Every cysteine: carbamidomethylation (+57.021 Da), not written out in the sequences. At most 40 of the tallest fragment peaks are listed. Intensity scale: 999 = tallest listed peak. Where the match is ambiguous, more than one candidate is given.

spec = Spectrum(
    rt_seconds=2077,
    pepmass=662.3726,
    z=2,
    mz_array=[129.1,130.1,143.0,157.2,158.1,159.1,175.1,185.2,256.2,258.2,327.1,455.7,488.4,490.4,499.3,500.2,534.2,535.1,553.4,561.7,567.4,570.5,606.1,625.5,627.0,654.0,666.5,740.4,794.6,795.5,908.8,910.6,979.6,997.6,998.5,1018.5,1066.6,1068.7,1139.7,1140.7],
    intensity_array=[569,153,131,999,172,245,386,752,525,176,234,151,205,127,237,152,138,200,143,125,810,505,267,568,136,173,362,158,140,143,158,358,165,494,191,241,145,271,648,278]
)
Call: AIAASGIDHTIVR 0.99
Calculated monoisotopic mass: 1322.7306 Da; Intensity explained: 60%; Bonds covered: 9 of 12; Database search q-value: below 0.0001; From protein: NmrA-like protein (MSMEI_2293, I7FJ02); Taxon: Mycolicibacterium smegmatis; Measured neutral mass: 1322.731 Da
Assignments:
m/z 175.1: y1
m/z 488.4: y4
m/z 625.5: y5
m/z 740.4: y6
m/z 910.6: y8
m/z 997.6: y9
m/z 499.3: y9²⁺
m/z 1068.7: y10
m/z 535.1: y10²⁺
m/z 1139.7: y11
m/z 570.5: y11²⁺
m/z 627.0: y12²⁺
m/z 185.2: b2
m/z 256.2: b3
m/z 979.6: y9-H2O
m/z 490.4: y9-H2O²⁺
m/z 157.2: a2 or y1-H2O
m/z 998.5: y9 13C
m/z 1140.7: y11 13C

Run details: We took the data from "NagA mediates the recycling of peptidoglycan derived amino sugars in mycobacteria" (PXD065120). Biological source: Mycolicibacterium smegmatis. Conditions of this sample: material: whole cells; medium: Middlebrook 7H9; time: mid-exponential phase (OD600 0.8); genotype: wild type. The peptides come from proteins digested with trypsin. Spectra were acquired on Orbitrap Fusion. The fragment scans are low resolution (about ±0.5 m/z).